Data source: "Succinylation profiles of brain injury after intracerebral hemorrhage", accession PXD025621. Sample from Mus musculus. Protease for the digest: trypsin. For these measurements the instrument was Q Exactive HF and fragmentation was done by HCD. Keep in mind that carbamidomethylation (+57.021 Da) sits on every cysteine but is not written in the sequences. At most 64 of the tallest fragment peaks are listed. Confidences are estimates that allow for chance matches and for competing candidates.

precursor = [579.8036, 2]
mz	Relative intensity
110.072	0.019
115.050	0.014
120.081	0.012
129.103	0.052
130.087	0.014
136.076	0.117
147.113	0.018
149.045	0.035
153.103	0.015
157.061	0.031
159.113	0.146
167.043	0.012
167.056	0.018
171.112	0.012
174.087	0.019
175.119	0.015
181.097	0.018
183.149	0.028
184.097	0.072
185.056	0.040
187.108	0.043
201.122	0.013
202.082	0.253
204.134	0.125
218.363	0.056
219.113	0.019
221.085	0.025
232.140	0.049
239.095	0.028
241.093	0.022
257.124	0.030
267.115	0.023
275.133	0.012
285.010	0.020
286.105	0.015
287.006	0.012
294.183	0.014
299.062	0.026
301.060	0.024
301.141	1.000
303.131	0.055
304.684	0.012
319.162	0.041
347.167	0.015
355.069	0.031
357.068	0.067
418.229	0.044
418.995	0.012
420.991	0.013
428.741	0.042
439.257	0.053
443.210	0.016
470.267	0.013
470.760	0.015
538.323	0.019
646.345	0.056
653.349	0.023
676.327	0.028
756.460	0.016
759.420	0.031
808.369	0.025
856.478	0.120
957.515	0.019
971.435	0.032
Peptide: SNTPIK(succ)VDGK, confident, 99%
Share of listed intensity explained: 32%; Bond coverage: 8 of 9; Order not fixed by the main ion series: S1-N2
What each peak is:
129.103	y1-H2O
130.087	y1-NH3
147.113	y1
174.087	a2
185.056	b2-NH3
187.108	y2-NH3
202.082	b2
204.134	y2
275.133	a3
286.105	b3-NH3
303.131	b3
319.162	y3
418.229	y4
428.741	y7^2
439.257	internal PIK(succ)
538.323	internal PIK(succ)V
646.345	y5
653.349	internal PIK(succ)VD
759.420	y6
856.478	y7